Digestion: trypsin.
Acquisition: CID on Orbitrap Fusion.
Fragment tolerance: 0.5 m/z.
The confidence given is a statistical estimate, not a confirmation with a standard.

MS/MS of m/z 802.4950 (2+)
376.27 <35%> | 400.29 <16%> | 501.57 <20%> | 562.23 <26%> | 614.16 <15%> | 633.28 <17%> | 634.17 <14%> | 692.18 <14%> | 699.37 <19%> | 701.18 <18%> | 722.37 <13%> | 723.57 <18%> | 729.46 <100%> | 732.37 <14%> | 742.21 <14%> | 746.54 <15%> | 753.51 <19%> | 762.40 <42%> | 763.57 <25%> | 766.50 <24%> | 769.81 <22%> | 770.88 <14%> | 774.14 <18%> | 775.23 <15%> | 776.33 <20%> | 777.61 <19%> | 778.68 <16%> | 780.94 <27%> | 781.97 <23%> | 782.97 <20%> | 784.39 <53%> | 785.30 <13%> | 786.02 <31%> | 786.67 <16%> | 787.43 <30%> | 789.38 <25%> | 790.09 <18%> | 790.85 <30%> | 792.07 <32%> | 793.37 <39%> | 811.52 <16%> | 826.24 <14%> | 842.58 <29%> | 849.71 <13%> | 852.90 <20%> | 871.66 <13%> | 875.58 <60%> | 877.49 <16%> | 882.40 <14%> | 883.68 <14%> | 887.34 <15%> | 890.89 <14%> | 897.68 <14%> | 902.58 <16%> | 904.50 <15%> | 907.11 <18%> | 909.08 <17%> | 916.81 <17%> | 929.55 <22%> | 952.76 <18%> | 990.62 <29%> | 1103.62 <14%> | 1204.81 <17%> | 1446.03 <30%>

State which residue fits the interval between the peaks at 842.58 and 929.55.
The gap equals 86.97 and corresponds to serine (S), which has a residue mass of 87.03.

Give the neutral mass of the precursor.
Subtract 1.00728 from the m/z and multiply the result by 2: 1602.975 Da.

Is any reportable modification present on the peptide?
Yes, report a TMT 6/10/11-plex tag on the N-terminus and a TMT 6/10/11-plex tag on K10.

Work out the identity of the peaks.
729.46 [b5], 875.58 [y5], 762.40 [y4], 793.37 [precursor-H2O++], 376.27 [y1], 842.58 [b6], 990.62 [y6], 562.23 [y2], 763.57 [y4 isotope], 929.55 [b7], 1204.81 [y8], 400.29 [b2], 1103.62 [y7]

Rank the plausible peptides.
[TMT6plex]-GITIDISLWK[TMT6plex], 99%

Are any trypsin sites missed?
Zero.

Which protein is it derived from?
Elongation factor 1-alpha 1 (EEF1A1, P68104), residues 70 to 79; the same sequence is also encoded elsewhere (other genes: 2).

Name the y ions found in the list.
y1, y2, y4, y5, y6, y7 and y8.

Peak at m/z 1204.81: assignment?
The identity of the m/z 1204.81 peak is y8: the last 8 residues (TIDISLWK), charge 1+.